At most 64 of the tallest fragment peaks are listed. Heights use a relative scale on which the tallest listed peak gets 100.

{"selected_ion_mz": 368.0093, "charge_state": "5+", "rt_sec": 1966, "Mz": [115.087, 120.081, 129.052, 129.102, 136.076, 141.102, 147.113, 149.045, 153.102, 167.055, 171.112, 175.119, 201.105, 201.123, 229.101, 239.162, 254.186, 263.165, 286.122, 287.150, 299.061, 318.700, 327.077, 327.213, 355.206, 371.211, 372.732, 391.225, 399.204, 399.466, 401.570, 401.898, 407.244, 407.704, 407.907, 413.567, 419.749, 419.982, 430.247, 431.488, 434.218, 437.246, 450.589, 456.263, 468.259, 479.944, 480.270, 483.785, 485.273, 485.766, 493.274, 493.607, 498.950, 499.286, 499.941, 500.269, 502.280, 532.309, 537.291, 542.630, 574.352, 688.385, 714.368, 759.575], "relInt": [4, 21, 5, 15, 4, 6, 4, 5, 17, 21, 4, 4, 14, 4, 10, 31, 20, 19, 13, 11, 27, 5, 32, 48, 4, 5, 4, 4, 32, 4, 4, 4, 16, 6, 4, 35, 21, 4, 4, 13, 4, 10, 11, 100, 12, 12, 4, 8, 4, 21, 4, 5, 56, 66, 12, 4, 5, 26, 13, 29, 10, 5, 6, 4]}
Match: IPMGAFRPGAGQPPRRK (99%)
Calculated mass: 1835.0101 Da | Matched intensity: 54% | Backbone bonds with an ion: 10 of 16 | From protein: Small muscular protein (SMPX, Q9UHP9) | Location: 20-36 | Precursor neutral mass: 1835.010 Da
Assigned peaks: {"456.263": "y12^3+", "499.286": "y14^3+ M+1", "498.950": "y14^3+", "327.213": "y5^2+", "399.204": "b4", "542.630": "y15^3+", "532.309": "y10^2+", "120.081": "imm. F", "419.749": "y7^2+", "407.244": "y11^3+", "129.102": "y1-H2O", "201.105": "int PM-CO", "286.122": "int PMG", "479.944": "y13^3+", "229.101": "int PM", "483.785": "y9^2+", "371.211": "a4", "318.700": "y5-NH3^2+", "147.113": "y1", "355.206": "y10^3+"}

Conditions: The material is from Homo sapiens. Tandem mass spectra were obtained by HCD.